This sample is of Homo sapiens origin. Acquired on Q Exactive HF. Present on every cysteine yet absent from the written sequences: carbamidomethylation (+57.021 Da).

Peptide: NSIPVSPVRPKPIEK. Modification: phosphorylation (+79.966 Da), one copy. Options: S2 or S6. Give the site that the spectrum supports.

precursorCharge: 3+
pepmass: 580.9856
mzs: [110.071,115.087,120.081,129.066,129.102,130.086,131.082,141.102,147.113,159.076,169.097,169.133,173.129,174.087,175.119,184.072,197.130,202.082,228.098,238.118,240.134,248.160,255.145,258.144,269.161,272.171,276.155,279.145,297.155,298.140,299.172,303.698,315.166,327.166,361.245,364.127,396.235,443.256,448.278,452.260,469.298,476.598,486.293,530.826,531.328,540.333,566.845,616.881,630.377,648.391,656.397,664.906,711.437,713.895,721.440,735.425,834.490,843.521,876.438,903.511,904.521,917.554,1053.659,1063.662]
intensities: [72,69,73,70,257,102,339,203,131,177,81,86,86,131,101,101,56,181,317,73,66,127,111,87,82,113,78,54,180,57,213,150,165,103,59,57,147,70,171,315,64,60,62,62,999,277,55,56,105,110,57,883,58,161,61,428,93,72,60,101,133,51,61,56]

Localization to S6 is in line with b2 at 202.082, b3 at 315.166 and y12^2 at 713.895; localization to S2 is not. S6 carries the modification: NSIPVS[Phospho]PVRPKPIEK.

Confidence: confident
Explained peaks:
- 129.102: y1-H2O
- 130.086: y1-NH3
- 147.113: y1
- 174.087: a2
- 184.072: b2-H2O
- 202.082: b2
- 258.144: y2-H2O
- 276.155: y2
- 297.155: b3-H2O
- 298.140: b3-NH3
- 315.166: b3
- 364.127: int(PVS[Phospho])
- 486.293: y4
- 566.845: y10-H3PO4^2
- 664.906: y12-H3PO4^2
- 711.437: y6
- 713.895: y12^2
- 1063.662: y9